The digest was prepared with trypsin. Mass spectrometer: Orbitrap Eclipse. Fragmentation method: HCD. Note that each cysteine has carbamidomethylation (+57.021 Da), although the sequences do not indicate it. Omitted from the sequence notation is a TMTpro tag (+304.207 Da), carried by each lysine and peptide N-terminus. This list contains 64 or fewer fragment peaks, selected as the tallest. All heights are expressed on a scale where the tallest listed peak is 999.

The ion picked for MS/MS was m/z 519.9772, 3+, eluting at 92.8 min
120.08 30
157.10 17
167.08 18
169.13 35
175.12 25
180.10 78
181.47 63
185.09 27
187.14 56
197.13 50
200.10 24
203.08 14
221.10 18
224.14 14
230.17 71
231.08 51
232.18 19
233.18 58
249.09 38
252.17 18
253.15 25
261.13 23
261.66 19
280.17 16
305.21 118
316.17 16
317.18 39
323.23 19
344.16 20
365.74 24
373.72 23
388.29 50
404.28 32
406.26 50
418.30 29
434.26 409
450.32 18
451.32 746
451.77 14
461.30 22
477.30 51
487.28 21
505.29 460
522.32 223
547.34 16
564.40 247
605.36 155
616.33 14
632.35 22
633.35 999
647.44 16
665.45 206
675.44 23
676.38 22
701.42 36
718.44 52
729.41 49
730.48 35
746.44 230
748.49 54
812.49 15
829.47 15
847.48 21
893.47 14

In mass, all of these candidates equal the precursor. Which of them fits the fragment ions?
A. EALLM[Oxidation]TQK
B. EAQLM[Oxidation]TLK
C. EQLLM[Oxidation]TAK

B. Matched b and y ion counts: 3 for A, 9 for B and 2 for C.

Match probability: 0.99
Peak identities: b3 = 633.35 | y1 = 451.32 | b2 = 505.29 | b1 = 434.26 | y2 = 564.40 | b4 = 746.44 | y3 = 665.45 | a3 = 605.36 | whole tag = 305.21 | y4-CH4SO = 748.49 | a4 = 718.44 | a2 = 477.30 | int(M[Oxidation]T-H2O) = 231.08 | a1 = 406.26 | b4-NH3 = 729.41 | int(M[Oxidation]T) = 249.09 | int(AQ) = 200.10 | int(LM[Oxidation]) = 261.13 | b2-H2O = 487.28 | int(M[Oxidation]T-CO) = 221.10 | y3-H2O = 647.44 | b5-CH4SO = 829.47 | y4 = 812.49 | b3-NH3 = 616.33 | b5 = 893.47